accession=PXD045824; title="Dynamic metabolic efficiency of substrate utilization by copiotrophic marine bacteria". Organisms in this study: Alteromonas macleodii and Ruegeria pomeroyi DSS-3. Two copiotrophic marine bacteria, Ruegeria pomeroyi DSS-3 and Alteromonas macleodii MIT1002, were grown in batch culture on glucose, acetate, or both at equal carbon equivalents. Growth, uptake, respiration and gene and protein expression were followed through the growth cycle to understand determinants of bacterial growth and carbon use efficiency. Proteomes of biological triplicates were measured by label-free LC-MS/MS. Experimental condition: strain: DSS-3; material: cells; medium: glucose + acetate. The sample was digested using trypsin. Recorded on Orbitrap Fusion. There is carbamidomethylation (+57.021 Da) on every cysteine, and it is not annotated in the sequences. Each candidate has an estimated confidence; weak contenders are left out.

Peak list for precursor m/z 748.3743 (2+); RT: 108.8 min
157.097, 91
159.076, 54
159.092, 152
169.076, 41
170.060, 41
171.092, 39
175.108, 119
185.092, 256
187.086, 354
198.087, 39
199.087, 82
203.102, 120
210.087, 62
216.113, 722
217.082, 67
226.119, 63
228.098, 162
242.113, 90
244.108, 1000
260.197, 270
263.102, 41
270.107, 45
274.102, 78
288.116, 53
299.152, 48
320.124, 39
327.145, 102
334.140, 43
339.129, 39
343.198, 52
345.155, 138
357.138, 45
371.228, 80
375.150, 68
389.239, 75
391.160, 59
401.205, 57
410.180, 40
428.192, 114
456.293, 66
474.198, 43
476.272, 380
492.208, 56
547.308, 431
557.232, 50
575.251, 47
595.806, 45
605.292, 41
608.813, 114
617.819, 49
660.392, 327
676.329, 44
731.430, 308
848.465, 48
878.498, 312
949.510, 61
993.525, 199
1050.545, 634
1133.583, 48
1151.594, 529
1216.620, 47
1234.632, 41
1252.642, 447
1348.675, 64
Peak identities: y2 +LK at 260.197, y3 +E at 389.239, y4 +S at 476.272, y5 +A at 547.308, y6 +L at 660.392, y7 +A at 731.430, y8 +F at 878.498, y9 +D at 993.525, y10 +G at 1050.545, y11 +T at 1151.594, y12 +T at 1252.642, b2 +GW at 244.108, b3 +T at 345.155, y3-H2O at 371.228, y11-H2O at 1133.583, y12-H2O at 1234.632, y12-H2O²⁺ at 617.819, b3-H2O at 327.145, b4-H2O at 428.192, a2 at 216.113, int. TG at 159.076, int. TT-CO at 175.108, int. TT-H2O at 185.092, int. TT at 203.102, int. SE at 217.082, int. DF at 263.102, int. ASE-H2O at 270.107, int. TGD at 274.102, int. ASE at 288.116, int. GDF at 320.124, int. DFA at 334.140, int. ALAS at 343.198, int. TTGD at 375.150, int. GDFA at 391.160, int. LASE at 401.205, imm W at 159.092
Proposed sequence: GWTTGDFALASELK, confident
Elemental formula: C68H102N16O22
Precursor mass error: -0.9 ppm
Backbone bonds with an ion: 11 of 13
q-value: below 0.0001
From protein: TRAP transporter solute receptor, TAXI family (SPO2187, Q5LRE3)
Observed mass: 1494.734 Da
Residues the ladder does not order: G1-W2, L13-K14